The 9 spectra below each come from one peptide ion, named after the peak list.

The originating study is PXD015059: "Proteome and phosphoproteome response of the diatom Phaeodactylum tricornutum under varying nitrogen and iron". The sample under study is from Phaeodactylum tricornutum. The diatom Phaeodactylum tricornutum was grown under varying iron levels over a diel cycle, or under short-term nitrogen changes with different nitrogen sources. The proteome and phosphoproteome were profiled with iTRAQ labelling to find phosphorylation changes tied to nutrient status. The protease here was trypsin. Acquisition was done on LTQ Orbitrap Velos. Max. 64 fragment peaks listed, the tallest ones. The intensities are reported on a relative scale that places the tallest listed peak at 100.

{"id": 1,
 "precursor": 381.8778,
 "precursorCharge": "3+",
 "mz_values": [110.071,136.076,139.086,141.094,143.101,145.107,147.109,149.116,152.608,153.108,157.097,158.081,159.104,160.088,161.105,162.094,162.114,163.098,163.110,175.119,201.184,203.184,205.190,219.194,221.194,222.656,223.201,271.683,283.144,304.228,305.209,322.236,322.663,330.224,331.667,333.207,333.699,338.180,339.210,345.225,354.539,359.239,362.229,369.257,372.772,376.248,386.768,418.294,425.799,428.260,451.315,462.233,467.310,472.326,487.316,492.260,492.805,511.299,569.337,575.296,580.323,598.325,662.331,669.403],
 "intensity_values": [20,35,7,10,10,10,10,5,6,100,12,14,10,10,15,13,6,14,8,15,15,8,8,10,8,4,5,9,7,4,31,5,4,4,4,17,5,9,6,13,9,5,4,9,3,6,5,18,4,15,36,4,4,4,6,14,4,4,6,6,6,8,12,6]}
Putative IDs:
1. (+304.21)-LSM(+15.99)M(+15.99)GRL [highly likely]
Peak annotations:
| m/z | ion |
|---|---|
| 345.225 | y3+ |
| 418.294 | b1+ |
| 428.260 | y4-CH4SO+ |
| 487.316 | b2-H2O+ |
| 492.260 | y4+ |
| 575.296 | y5-CH4SO+ |
| 662.331 | y6-CH4SO+ |

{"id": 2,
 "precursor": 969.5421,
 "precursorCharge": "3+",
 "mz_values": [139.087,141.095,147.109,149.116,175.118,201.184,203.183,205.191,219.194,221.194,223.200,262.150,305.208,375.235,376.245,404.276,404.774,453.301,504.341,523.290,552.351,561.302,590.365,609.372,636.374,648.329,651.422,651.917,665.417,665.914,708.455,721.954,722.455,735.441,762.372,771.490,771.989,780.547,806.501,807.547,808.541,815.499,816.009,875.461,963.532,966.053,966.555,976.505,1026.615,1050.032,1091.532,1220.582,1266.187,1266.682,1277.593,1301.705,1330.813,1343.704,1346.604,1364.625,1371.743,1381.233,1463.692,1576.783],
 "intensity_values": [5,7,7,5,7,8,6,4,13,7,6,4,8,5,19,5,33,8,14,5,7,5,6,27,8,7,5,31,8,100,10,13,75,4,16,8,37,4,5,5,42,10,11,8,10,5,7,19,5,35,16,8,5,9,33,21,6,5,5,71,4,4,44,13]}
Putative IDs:
1. (+304.21)-AK(+304.21)PPTGGLIVSGEDTLNSGEISR [almost certain]
Peak annotations:
| m/z | ion |
|---|---|
| 175.118 | y1+ |
| 262.150 | y2+ |
| 375.235 | y3+ |
| 376.245 | b1+ |
| 404.774 | b2++ |
| 453.301 | b3++ |
| 552.351 | b5++ |
| 561.302 | y5+ |
| 609.372 | b7++ |
| 648.329 | y6+ |
| 665.914 | b8++ |
| 722.455 | b9++ |
| 762.372 | y7+ |
| 771.989 | b10++ |
| 780.547 | a2+ |
| 806.501 | b11-H2O++ |
| 808.541 | b2+ |
| 815.499 | b11++ |
| 875.461 | y8+ |
| 963.532 | precursor-H2O+++ |
| 966.053 | b14++ |
| 966.555 | b14++ isotope |
| 976.505 | y9+ |
| 1050.032 | y21++ |
| 1091.532 | y10+ |
| 1220.582 | y11+ |
| 1266.187 | y22++ |
| 1266.682 | b20++ |
| 1277.593 | y12+ |
| 1330.813 | b8+ |
| 1346.604 | y13-H2O+ |
| 1364.625 | y13+ |
| 1463.692 | y14+ |
| 1576.783 | y15+ |

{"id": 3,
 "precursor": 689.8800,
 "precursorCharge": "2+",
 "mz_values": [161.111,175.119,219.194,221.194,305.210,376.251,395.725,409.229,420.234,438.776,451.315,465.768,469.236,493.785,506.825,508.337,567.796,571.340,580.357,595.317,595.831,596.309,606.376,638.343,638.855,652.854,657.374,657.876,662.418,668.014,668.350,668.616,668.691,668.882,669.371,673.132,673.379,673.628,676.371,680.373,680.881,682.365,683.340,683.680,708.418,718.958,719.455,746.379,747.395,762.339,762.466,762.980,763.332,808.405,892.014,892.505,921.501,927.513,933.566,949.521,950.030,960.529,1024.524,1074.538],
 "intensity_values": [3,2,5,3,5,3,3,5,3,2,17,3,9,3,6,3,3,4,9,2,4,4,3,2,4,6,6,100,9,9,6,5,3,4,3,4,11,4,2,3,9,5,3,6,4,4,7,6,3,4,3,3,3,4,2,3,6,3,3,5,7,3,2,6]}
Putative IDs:
1. (+304.21)-M(+15.99)VQELPWR [highly likely]
Peak annotations:
| m/z | ion |
|---|---|
| 175.119 | y1+ |
| 305.210 | whole tag |
| 571.340 | y4+ |
| 657.876 | precursor-CH4SO++ |
| 680.881 | precursor-H2O++ |
| 682.365 | y5-H2O+ |
| 683.340 | y5-NH3+ |
| 808.405 | b4+ |
| 921.501 | b5+ |
| 927.513 | y7+ |

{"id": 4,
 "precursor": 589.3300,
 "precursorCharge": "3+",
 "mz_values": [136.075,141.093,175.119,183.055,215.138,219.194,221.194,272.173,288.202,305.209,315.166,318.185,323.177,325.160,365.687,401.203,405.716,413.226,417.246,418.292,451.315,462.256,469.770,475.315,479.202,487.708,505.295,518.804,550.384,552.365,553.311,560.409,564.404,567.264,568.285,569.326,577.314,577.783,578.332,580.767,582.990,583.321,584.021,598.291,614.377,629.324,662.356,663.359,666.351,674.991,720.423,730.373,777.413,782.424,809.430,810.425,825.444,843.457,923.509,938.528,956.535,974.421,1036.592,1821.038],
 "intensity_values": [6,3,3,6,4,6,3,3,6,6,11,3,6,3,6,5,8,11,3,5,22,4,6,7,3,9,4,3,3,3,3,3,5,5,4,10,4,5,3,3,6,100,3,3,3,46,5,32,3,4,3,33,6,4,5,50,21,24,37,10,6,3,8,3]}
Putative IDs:
1. (+304.21)-AETGFLLTPDELR [almost certain]
Peak annotations:
| m/z | ion |
|---|---|
| 175.119 | y1+ |
| 215.138 | LT internal |
| 288.202 | y2+ |
| 305.209 | whole tag |
| 315.166 | y5++ |
| 365.687 | y6++ |
| 413.226 | y7-H2O++ |
| 417.246 | y3+ |
| 469.770 | y8-H2O++ |
| 505.295 | b2+ |
| 583.321 | precursor-H2O+++ |
| 629.324 | y5+ |
| 663.359 | b4+ |
| 730.373 | y6+ |
| 810.425 | b5+ |
| 825.444 | y7-H2O+ |
| 843.457 | y7+ |
| 923.509 | b6+ |
| 938.528 | y8-H2O+ |
| 956.535 | y8+ |
| 1036.592 | b7+ |

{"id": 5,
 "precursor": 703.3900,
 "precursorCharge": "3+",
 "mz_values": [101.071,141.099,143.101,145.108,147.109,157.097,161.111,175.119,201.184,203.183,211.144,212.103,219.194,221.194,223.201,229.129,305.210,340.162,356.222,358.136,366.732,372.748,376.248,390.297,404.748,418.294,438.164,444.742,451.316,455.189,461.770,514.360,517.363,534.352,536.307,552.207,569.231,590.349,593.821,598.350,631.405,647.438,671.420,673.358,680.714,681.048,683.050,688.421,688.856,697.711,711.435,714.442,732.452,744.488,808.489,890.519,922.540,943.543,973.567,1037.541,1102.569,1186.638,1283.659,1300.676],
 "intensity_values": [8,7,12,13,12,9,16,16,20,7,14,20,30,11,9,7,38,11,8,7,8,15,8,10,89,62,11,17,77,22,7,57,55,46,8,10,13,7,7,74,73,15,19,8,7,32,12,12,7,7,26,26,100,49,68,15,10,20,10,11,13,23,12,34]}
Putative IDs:
1. (+304.21)-LVNTPNQDNPLM(+15.99)K(+304.21) [almost certain]
Peak annotations:
| m/z | ion |
|---|---|
| 101.071 | Q immonium |
| 211.144 | PL internal |
| 212.103 | PN internal |
| 305.210 | whole tag |
| 340.162 | PNQ internal |
| 356.222 | y3++ |
| 358.136 | NQD internal |
| 372.748 | y4-CH4SO++ |
| 390.297 | a1+ |
| 404.748 | y4++ |
| 418.294 | b1+ |
| 451.316 | y1+ |
| 455.189 | PNQD internal |
| 461.770 | y5++ |
| 517.363 | b2+ |
| 534.352 | y2-CH4SO+ |
| 569.231 | PNQDN internal |
| 598.350 | y2+ |
| 631.405 | b3+ |
| 647.438 | y3-CH4SO+ |
| 688.856 | y9++ |
| 697.711 | precursor-NH3+++ |
| 711.435 | y3+ |
| 714.442 | b4-H2O+ |
| 732.452 | b4+ |
| 744.488 | y4-CH4SO+ |
| 808.489 | y4+ |
| 922.540 | y5+ |
| 943.543 | b6+ |
| 1037.541 | y6+ |
| 1186.638 | b8+ |
| 1283.659 | b9-NH3+ |
| 1300.676 | b9+ |

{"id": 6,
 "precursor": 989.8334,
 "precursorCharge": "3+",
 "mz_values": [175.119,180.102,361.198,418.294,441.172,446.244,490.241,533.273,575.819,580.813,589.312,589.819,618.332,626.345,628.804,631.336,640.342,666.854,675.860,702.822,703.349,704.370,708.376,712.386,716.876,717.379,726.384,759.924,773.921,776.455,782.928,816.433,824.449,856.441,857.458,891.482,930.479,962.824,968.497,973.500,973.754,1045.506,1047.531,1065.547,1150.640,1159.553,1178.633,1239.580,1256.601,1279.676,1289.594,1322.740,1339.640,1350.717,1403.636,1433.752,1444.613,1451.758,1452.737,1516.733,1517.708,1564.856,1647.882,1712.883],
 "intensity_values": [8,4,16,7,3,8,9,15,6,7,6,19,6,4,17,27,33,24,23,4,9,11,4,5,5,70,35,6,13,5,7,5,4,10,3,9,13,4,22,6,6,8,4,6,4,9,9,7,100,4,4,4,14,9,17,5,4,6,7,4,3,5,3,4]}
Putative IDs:
1. (+304.21)-RLSDDSSLTATLM(+15.99)PNDNLNVEWR [almost certain]
Peak annotations:
| m/z | ion |
|---|---|
| 175.119 | y1+ |
| 361.198 | y2+ |
| 441.172 | PNDN internal |
| 446.244 | b5++ |
| 490.241 | y3+ |
| 533.273 | b7++ |
| 580.813 | b8-H2O++ |
| 589.312 | y4+ |
| 589.819 | b8++ |
| 628.804 | y10++ |
| 631.336 | b9-H2O++ |
| 640.342 | b9++ |
| 666.854 | b10-H2O++ |
| 675.860 | b10++ |
| 703.349 | y5+ |
| 717.379 | b11-H2O++ |
| 726.384 | b11++ |
| 773.921 | b12-H2O++ |
| 776.455 | b4+ |
| 782.928 | b12++ |
| 816.433 | y6+ |
| 856.441 | b13++ |
| 891.482 | b5+ |
| 930.479 | y7+ |
| 968.497 | precursor-CH4SO+++ |
| 1045.506 | y8+ |
| 1047.531 | b7-H2O+ |
| 1065.547 | b7+ |
| 1150.640 | a8+ |
| 1159.553 | y9+ |
| 1178.633 | b8+ |
| 1239.580 | y10-NH3+ |
| 1256.601 | y10+ |
| 1279.676 | b9+ |
| 1339.640 | y11-CH4SO+ |
| 1350.717 | b10+ |
| 1403.636 | y11+ |
| 1433.752 | b11-H2O+ |
| 1451.758 | b11+ |
| 1516.733 | y12+ |
| 1564.856 | b12+ |
| 1647.882 | b13-CH4SO+ |

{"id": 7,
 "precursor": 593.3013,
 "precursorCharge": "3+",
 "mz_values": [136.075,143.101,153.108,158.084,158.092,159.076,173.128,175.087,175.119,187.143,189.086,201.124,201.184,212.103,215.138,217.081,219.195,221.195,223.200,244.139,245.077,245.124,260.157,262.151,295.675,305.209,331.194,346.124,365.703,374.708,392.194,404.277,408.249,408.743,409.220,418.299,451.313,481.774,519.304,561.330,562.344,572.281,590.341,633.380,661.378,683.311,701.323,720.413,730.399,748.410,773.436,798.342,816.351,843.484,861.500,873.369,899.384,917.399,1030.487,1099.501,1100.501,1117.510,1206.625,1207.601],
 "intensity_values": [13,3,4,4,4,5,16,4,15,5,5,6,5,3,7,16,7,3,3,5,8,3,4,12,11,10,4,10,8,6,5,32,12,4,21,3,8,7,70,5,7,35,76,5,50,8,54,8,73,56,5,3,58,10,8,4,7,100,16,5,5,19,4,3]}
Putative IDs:
1. (+304.21)-VDAASITDEYFSR [almost certain]
Peak annotations:
| m/z | ion |
|---|---|
| 136.075 | Y immonium |
| 158.092 | y1-NH3+ |
| 159.076 | AS internal |
| 173.128 | SI-CO internal |
| 175.119 | y1+ |
| 187.143 | IT-CO internal |
| 189.086 | TD-CO internal |
| 201.124 | SI internal |
| 215.138 | IT internal |
| 217.081 | TD internal |
| 244.139 | y2-H2O+ |
| 245.077 | DE internal |
| 245.124 | y2-NH3+ |
| 262.151 | y2+ |
| 346.124 | TDE internal |
| 392.194 | y3-NH3+ |
| 404.277 | b1+ |
| 409.220 | y3+ |
| 519.304 | b2+ |
| 562.344 | a3+ |
| 572.281 | y4+ |
| 590.341 | b3+ |
| 661.378 | b4+ |
| 683.311 | y5-H2O+ |
| 701.323 | y5+ |
| 720.413 | a5+ |
| 730.399 | b5-H2O+ |
| 748.410 | b5+ |
| 798.342 | y6-H2O+ |
| 816.351 | y6+ |
| 843.484 | b6-H2O+ |
| 861.500 | b6+ |
| 899.384 | y7-H2O+ |
| 917.399 | y7+ |
| 1030.487 | y8+ |
| 1099.501 | y9-H2O+ |
| 1100.501 | y9-NH3+ |
| 1117.510 | y9+ |
| 1206.625 | b9+ |

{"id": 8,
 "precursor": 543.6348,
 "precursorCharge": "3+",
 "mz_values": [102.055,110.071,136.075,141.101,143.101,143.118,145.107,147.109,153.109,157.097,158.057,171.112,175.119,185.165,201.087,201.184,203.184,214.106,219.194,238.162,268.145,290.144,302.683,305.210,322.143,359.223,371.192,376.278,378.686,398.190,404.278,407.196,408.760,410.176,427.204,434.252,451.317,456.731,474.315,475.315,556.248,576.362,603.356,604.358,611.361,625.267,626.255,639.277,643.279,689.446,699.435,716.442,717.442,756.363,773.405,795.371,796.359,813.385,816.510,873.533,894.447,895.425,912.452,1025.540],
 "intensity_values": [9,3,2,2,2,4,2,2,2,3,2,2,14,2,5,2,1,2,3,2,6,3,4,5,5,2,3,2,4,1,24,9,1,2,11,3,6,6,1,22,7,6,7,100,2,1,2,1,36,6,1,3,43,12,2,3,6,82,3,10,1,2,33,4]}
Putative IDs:
1. (+304.21)-VAEIVGLSEHDR [almost certain]
Peak annotations:
| m/z | ion |
|---|---|
| 102.055 | E immonium |
| 110.071 | H immonium |
| 143.118 | GL-CO internal |
| 157.097 | VG internal |
| 171.112 | GL internal |
| 175.119 | y1+ |
| 201.087 | AE internal |
| 214.106 | y3++ |
| 290.144 | y2+ |
| 305.210 | whole tag |
| 322.143 | y5++ |
| 378.686 | y6++ |
| 398.190 | y7-H2O++ |
| 404.278 | b1+ |
| 407.196 | y7++ |
| 410.176 | y3-NH3+ |
| 427.204 | y3+ |
| 456.731 | y8++ |
| 475.315 | b2+ |
| 556.248 | y4+ |
| 576.362 | a3+ |
| 604.358 | b3+ |
| 625.267 | y5-H2O+ |
| 626.255 | y5-NH3+ |
| 643.279 | y5+ |
| 689.446 | a4+ |
| 699.435 | b4-H2O+ |
| 717.442 | b4+ |
| 756.363 | y6+ |
| 795.371 | y7-H2O+ |
| 796.359 | y7-NH3+ |
| 813.385 | y7+ |
| 816.510 | b5+ |
| 873.533 | b6+ |
| 894.447 | y8-H2O+ |
| 895.425 | y8-NH3+ |
| 912.452 | y8+ |
| 1025.540 | y9+ |

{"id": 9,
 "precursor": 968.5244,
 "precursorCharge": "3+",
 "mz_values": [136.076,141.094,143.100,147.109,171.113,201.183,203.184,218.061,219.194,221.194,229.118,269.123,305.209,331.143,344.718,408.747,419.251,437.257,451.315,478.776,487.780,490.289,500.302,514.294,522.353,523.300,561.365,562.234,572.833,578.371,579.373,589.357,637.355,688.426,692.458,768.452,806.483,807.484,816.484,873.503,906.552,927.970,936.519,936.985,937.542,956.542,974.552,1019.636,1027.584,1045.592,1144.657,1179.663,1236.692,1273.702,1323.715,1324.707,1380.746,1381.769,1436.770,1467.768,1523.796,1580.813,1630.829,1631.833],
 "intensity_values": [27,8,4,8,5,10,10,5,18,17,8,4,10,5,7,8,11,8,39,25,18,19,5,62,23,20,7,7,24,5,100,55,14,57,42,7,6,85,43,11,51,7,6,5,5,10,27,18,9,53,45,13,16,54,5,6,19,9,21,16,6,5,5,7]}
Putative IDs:
1. (+304.21)-NAVVQGTAVEYSGSGC(+57.02)LVDIGAK(+304.21) [almost certain]
Peak annotations:
| m/z | ion |
|---|---|
| 136.076 | Y immonium |
| 171.113 | AV internal |
| 229.118 | VE internal |
| 305.209 | whole tag |
| 331.143 | GC(+57.02)L internal |
| 419.251 | b1+ |
| 451.315 | y1+ |
| 490.289 | b2+ |
| 522.353 | y2+ |
| 561.365 | a3+ |
| 579.373 | y3+ |
| 589.357 | b3+ |
| 688.426 | b4+ |
| 692.458 | y4+ |
| 807.484 | y5+ |
| 816.484 | b5+ |
| 873.503 | b6+ |
| 906.552 | y6+ |
| 956.542 | b7-H2O+ |
| 974.552 | b7+ |
| 1019.636 | y7+ |
| 1027.584 | b8-H2O+ |
| 1045.592 | b8+ |
| 1144.657 | b9+ |
| 1179.663 | y8+ |
| 1236.692 | y9+ |
| 1273.702 | b10+ |
| 1323.715 | y10+ |
| 1324.707 | y10+ isotope |
| 1380.746 | y11+ |
| 1436.770 | b11+ |
| 1467.768 | y12+ |
| 1523.796 | b12+ |
| 1580.813 | b13+ |
| 1630.829 | y13+ |
| 1631.833 | y13+ isotope |